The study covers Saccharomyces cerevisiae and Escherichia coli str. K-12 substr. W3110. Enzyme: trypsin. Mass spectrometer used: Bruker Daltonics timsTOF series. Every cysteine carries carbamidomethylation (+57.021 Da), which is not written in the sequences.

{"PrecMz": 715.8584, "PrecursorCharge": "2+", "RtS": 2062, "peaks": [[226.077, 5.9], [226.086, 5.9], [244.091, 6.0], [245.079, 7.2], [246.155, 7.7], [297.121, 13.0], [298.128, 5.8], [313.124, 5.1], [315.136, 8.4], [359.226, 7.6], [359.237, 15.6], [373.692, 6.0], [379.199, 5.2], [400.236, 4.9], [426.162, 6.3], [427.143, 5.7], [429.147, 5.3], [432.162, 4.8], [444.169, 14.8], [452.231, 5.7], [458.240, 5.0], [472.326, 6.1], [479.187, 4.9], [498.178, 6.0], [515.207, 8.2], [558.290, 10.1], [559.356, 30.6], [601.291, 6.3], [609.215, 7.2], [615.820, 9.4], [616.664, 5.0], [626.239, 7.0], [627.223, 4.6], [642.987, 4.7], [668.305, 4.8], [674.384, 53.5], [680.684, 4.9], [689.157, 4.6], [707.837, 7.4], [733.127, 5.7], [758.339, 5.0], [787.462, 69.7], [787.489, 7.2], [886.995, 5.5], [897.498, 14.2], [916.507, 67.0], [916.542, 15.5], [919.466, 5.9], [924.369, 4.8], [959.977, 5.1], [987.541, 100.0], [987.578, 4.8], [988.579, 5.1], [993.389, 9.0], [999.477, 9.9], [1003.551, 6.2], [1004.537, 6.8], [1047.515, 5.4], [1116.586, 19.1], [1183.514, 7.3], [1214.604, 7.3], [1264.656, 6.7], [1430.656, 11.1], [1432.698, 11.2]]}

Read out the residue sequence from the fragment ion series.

Since the precursor at m/z 715.8584 has charge 2+, its neutral mass is 1429.702 Da.

y series, read from the C-terminus, starting from water plus a proton (19.018):
y2 246.155: +227.137 = possibly A + R, or L/I + N, or Q + V (order not shown)
y3 359.237: +113.082 = L/I
y4 472.326: +113.089 = L/I
y5 559.356: +87.030 = S
y6 674.384: +115.028 = D
y7 787.462: +113.078 = L/I
y8 916.507: +129.045 = E
y9 987.541: +71.034 = A
y10 1116.586: +129.045 = E
Remaining mass between the last y ion and MH+: 314.12 = possibly Q + W (order not shown)

b series (read from the N-terminus; start 1.007, a proton):
b 315.136: +314.129 = possibly Q + W (order not shown)
b 444.169: +129.033 = E
b 515.207: +71.038 = A

Together the steps give [gap 314.129]EAELDSLL[gap 227.137], with each open stretch written as its mass. Any L could be I.

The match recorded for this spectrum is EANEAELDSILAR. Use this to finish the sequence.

EAN accounts for the 314.129 gap (calc. 314.123).
AR accounts for the 227.137 gap (calc. 227.138).
Whole peptide: calculated 1429.705 Da, measured 1429.702.

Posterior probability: 99%
Peak annotations: 987.54 [y9], 787.46 [y7], 916.51 [y8], 674.38 [y6], 559.36 [y5], 1116.59 [y10], 359.24 [y3], 444.17 [b4], 297.12 [b3-H2O], 615.82 [y11^2], 315.14 [b3], 515.21 [b5], 246.16 [y2], 626.24 [b6-H2O], 426.16 [b4-H2O], 472.33 [y4], 244.09 [NE internal], 498.18 [b5-NH3], 427.14 [b4-NH3], 627.22 [b6-NH3]